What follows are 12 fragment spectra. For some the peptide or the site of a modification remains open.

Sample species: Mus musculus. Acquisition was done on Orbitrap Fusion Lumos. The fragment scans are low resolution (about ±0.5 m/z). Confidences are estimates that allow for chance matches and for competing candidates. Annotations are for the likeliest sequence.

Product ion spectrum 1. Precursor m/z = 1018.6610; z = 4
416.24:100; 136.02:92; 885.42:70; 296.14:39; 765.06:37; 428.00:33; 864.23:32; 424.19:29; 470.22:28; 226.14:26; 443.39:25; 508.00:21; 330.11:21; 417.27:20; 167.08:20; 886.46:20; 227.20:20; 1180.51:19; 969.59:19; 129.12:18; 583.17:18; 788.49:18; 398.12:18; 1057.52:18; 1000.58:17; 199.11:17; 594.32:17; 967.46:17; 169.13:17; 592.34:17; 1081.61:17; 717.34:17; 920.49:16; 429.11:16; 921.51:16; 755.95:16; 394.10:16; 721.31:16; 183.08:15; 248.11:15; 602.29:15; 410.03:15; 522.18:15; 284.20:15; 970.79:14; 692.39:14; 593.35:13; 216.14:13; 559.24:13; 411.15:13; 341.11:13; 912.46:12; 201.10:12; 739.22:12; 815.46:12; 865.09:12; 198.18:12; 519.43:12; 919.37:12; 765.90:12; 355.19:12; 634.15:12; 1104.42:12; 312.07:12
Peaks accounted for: none made
Proposed peptide: not identified

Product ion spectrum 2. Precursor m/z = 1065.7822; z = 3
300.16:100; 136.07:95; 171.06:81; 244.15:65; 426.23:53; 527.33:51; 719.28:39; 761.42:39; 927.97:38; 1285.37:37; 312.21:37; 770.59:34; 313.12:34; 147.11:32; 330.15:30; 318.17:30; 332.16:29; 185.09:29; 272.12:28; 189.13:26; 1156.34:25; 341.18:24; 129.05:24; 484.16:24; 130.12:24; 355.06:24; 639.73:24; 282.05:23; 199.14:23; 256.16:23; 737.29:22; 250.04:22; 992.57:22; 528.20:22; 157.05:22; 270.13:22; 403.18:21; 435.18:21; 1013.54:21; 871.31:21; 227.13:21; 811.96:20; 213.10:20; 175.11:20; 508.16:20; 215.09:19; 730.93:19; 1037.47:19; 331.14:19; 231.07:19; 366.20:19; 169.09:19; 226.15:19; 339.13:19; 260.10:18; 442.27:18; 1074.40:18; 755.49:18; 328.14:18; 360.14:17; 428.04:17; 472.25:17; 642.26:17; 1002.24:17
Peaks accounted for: none made
Proposed peptide: no reliable match

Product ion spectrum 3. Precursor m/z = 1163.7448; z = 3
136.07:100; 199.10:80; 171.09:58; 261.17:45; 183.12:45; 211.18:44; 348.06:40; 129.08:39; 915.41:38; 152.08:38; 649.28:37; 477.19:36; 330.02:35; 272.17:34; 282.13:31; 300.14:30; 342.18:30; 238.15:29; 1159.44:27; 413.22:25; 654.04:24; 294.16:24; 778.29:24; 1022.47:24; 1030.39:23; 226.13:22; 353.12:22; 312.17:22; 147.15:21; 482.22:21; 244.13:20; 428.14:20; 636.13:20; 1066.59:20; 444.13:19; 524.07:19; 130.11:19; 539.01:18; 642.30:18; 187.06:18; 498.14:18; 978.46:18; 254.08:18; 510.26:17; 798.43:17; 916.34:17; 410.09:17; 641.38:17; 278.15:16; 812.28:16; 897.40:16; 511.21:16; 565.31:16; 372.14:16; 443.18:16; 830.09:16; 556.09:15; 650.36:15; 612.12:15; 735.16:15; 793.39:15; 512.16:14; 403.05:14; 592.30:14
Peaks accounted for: none made
Proposed peptide: not identified

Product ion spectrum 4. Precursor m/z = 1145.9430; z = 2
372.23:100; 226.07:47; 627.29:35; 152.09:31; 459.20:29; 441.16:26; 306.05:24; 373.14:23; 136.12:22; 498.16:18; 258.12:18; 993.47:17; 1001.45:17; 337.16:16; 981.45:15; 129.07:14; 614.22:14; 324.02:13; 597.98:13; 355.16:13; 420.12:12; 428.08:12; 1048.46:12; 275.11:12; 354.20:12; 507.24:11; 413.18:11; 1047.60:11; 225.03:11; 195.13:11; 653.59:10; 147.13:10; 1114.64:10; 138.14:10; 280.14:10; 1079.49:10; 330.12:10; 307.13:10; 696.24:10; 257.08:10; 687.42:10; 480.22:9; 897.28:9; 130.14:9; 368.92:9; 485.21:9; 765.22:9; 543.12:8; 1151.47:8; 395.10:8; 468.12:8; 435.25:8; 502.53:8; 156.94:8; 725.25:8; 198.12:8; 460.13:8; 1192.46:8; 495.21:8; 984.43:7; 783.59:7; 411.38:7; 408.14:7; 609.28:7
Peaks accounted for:
- y1, 147.13
- y2, 275.11
- y3, 372.23
- y4, 459.20
- y6, 687.42
- y9, 1001.45
- y10, 1114.64
- y15++, 897.28
- b4, 441.16
- b5, 498.16
- b6, 627.29
- y1-H2O, 129.07
- y2-H2O, 257.08
- y2-NH3, 258.12
- y3-H2O, 354.20
- y3-NH3, 355.16
- y9-NH3, 984.43
- b5-H2O, 480.22
- b6-H2O, 609.28
- b7-H3PO4, 696.24
- b11-H3PO4, 1192.46
- a4, 413.18
- y3 isotope, 373.14
- y4 isotope, 460.13
Proposed peptide: SESHGES[Phospho]SS[Phospho]ELGEQDLSPQK [0.45]; alternatively SESHGES[Phospho]S[Phospho]SELGEQDLSPQK [0.25]; alternatively SESHGESS[Phospho]S[Phospho]ELGEQDLSPQK [0.25]
Localization is not certain.

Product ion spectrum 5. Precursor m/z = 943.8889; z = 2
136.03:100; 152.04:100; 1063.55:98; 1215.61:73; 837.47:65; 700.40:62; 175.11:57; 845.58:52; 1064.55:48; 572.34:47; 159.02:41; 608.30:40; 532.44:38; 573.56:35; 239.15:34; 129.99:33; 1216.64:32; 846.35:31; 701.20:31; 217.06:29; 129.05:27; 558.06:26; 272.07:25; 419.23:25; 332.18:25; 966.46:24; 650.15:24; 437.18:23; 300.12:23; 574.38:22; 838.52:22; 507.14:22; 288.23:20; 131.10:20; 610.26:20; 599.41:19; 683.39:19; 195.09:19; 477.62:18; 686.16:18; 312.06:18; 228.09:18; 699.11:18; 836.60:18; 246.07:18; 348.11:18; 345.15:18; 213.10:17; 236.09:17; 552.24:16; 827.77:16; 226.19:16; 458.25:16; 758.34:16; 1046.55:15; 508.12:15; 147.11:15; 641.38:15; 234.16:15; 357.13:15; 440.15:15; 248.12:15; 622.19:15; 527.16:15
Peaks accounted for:
- y1, 175.11
- y2, 288.23
- y4, 458.25
- y6, 572.34
- y7, 700.40
- y8, 837.47
- y8++, 419.23
- y9, 966.46
- y10, 1063.55
- y10++, 532.44
- b2, 159.02
- b3, 246.07
- y7-NH3, 683.39
- y10-NH3, 1046.55
- b3-H2O, 228.09
- b4-H2O, 357.13
- y8 isotope, 838.52
- y10 isotope, 1064.55
Proposed peptide: SASETS[Phospho]T[Phospho]PEHQGGGLLR [0.60]; alternatively SASET[Phospho]ST[Phospho]PEHQGGGLLR [0.25]; alternatively SASET[Phospho]S[Phospho]TPEHQGGGLLR [0.05]
Localization is not certain.

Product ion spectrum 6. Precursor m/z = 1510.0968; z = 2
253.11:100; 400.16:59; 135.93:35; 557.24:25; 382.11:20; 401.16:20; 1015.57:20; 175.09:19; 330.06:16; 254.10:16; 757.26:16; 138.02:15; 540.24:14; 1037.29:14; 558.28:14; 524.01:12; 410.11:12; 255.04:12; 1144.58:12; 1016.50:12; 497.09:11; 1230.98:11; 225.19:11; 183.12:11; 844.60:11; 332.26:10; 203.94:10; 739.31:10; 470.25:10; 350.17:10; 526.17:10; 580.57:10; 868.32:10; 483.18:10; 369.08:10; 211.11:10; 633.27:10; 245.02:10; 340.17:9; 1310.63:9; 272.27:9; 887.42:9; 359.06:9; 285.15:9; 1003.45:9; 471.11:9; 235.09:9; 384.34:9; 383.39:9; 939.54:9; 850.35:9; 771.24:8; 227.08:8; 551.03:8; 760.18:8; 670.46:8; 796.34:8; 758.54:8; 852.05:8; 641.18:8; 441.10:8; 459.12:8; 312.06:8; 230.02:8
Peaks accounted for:
- y1, 175.09
- y2, 272.27
- y4, 470.25
- y5, 557.24
- y6, 670.46
- y7, 757.26
- y9, 1015.57
- b2, 253.11
- b3, 400.16
- b4, 497.09
- b6, 739.31
- b7, 868.32
- b8, 939.54
- y5-NH3, 540.24
- b2-H2O, 235.09
- b3-H2O, 382.11
- b7-H2O, 850.35
- a2, 225.19
- y11 or y22++, 1310.63
- b3 isotope, 401.16
- y9 isotope, 1016.50
Proposed peptide: DHFPIEEAEEEDTS[Phospho]S[Phospho]QEESISPTPR [0.40]; alternatively DHFPIEEAEEEDT[Phospho]S[Phospho]SQEESISPTPR [0.35]; alternatively DHFPIEEAEEEDT[Phospho]SS[Phospho]QEESISPTPR [0.20]
Localization is not certain.

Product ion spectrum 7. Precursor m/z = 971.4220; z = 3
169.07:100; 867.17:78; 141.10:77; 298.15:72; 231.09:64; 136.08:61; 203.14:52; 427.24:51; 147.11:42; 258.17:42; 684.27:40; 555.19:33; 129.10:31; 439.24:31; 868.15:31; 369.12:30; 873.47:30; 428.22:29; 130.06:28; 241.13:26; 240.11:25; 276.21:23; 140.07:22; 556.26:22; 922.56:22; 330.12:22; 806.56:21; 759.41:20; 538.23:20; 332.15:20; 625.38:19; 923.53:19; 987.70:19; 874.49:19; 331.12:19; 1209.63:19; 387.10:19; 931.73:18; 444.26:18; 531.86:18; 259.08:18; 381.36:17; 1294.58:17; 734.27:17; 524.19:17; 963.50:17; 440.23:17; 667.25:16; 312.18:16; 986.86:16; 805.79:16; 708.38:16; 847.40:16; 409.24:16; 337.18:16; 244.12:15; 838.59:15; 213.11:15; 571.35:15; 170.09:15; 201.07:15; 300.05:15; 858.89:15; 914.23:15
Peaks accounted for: none made
Proposed peptide: no peptide assigned

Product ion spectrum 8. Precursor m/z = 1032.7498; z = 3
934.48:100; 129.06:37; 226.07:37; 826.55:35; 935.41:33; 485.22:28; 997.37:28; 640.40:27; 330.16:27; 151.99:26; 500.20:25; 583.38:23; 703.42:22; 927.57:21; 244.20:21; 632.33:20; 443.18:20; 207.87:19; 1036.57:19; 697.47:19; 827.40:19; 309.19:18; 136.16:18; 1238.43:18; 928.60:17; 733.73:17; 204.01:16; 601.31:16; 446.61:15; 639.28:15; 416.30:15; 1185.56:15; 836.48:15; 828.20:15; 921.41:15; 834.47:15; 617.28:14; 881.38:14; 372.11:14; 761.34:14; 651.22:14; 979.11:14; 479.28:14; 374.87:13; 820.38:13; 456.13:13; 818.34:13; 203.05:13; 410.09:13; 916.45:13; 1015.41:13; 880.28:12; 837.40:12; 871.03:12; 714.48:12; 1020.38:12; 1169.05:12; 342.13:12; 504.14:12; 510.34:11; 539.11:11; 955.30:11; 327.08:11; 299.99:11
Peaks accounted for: none made
Proposed peptide: unidentified

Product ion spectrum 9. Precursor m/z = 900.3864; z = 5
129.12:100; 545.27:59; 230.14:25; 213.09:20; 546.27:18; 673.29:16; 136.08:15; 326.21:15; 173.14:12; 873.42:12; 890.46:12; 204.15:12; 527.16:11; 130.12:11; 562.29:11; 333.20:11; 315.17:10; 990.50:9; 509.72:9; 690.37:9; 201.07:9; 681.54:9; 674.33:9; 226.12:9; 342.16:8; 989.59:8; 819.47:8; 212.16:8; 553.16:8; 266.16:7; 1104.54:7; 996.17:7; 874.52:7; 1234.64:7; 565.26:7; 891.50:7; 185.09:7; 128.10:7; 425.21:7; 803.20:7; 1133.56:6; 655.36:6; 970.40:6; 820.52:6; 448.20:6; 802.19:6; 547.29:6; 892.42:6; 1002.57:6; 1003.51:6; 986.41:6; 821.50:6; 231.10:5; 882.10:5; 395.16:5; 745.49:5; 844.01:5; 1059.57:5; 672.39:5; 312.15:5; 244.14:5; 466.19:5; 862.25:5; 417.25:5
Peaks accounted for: none made
Proposed peptide: no peptide assigned

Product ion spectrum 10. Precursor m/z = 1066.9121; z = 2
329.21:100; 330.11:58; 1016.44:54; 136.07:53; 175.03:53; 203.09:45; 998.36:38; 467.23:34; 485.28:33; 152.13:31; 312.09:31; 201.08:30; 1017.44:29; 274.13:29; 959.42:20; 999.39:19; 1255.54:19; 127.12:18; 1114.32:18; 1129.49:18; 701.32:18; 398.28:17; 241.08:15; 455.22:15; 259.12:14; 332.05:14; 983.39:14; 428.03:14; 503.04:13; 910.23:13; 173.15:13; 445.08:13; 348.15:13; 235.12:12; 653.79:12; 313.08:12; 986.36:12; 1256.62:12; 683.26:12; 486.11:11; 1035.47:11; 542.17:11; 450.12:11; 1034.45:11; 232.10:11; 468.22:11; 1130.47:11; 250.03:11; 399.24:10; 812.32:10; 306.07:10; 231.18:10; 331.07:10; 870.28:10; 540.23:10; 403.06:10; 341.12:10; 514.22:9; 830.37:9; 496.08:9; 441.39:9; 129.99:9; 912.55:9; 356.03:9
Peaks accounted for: none made
Proposed peptide: no peptide assigned

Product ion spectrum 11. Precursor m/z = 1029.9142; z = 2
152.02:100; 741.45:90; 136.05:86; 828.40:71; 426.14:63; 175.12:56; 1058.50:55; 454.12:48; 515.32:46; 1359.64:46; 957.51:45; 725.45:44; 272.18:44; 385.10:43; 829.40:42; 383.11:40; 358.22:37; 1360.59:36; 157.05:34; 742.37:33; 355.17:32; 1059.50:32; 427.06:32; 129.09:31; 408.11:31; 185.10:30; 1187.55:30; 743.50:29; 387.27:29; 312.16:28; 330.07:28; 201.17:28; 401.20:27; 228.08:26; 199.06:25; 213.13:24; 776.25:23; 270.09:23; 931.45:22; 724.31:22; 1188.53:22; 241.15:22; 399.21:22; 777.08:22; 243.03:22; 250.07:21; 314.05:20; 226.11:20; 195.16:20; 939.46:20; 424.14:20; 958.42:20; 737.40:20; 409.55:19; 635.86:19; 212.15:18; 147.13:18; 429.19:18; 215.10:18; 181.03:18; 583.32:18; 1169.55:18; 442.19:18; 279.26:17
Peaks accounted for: none made
Proposed peptide: no reliable match

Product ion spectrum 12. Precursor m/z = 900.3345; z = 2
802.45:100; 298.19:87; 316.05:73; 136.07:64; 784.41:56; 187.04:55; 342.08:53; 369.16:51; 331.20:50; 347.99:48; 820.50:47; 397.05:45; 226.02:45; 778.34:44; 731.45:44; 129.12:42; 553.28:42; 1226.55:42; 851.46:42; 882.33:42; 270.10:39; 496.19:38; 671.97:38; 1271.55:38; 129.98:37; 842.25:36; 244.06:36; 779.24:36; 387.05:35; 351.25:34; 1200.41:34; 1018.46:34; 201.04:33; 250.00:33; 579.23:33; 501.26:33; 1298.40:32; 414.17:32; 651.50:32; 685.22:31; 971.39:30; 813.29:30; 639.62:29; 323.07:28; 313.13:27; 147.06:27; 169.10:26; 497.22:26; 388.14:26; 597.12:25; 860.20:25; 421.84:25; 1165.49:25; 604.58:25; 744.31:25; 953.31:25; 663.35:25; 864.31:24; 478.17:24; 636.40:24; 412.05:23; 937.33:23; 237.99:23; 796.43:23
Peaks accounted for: none made
Proposed peptide: not identified